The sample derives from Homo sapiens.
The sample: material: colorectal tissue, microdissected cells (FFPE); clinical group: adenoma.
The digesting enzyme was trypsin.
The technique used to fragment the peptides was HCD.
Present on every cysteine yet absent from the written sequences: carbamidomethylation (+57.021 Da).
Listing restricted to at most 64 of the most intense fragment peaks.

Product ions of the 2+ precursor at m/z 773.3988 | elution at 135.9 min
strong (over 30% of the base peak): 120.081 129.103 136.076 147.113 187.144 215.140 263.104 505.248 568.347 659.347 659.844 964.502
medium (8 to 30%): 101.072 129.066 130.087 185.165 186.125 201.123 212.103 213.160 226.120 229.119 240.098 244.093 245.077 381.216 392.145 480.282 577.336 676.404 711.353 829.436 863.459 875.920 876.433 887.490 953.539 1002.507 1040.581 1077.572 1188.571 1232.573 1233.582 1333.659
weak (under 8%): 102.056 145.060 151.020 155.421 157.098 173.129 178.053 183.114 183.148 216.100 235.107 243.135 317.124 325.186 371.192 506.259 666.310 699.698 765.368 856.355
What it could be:
1. TLVDDDNPPVSFVK (very strong, 99%)
Modified residues: none; Formula: C69H108N16O24; Calculated monoisotopic mass: 1544.7722 Da; Protein: WD repeat-containing protein 5B (WDR5B, Q86VZ2); Location: 204-217; Protein's organism: Homo sapiens; Order not fixed by the main ion series: T1-L2, N7-P8, P9-V10, S11-V13
Peak annotations: y1+ (147.113); y4+ (480.282); y6+ (676.404); y8+ (887.490); y11+ (1232.573); b2+ (215.140); y1-H2O+ (129.103); y1-NH3+ (130.087); a2+ (187.144); PPVS internal (381.216); Imm-F (120.081); y11+ 13C (1233.582)